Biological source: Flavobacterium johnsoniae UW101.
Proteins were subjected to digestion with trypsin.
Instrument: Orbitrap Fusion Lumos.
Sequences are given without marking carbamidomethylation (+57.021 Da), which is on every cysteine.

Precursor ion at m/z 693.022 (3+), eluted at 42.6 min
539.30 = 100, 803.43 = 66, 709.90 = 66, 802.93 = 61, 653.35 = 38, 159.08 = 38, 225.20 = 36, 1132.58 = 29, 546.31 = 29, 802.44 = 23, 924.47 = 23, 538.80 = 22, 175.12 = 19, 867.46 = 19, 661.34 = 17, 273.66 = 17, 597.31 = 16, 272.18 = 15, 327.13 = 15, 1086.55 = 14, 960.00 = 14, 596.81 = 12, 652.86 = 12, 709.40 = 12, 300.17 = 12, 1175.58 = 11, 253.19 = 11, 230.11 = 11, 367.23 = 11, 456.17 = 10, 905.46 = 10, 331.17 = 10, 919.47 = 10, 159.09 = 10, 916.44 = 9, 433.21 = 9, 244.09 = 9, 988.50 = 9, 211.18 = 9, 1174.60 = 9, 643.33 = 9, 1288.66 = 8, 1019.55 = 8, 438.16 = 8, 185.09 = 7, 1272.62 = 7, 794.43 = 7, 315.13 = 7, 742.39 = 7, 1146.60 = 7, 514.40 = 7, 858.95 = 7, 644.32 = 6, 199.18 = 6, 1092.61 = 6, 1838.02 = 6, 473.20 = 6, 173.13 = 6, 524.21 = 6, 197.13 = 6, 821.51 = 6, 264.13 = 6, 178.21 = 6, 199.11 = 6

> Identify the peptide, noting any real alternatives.
TGANEWLIDGFLVN[Deamidated]TNRR
Assignment confidence: almost certain, 98%

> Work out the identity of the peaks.
ion	m/z
b2	159.08
immonium W	159.09
y1	175.12
b3	230.11
internal NE	244.09
internal WL-CO	272.18
y4^2	273.66
internal WL	300.17
internal ANE	315.13
b4-NH3	327.13
y5^2	331.17
internal IDGF	433.21
b5-NH3	456.17
b5	473.20
y9^2	539.30
y4	546.31
y10^2	596.81
y10^2 isotope	597.31
y5-H2O	643.33
y5-NH3	644.32
y11^2	653.35
y5	661.34
y12^2	709.90
y6-H2O	742.39
y13^2	802.93
y13^2 isotope	803.43
y14-NH3^2	858.95
y14^2	867.46
y15^2	924.47
y16^2	960.00
y17^2	988.50
y10-H2O	1174.60
y10-NH3	1175.58
y11-NH3	1288.66

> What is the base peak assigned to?
Identity of m/z 539.30: y9^2 - the last 9 residues (GFLVNTNRR), charge 2+.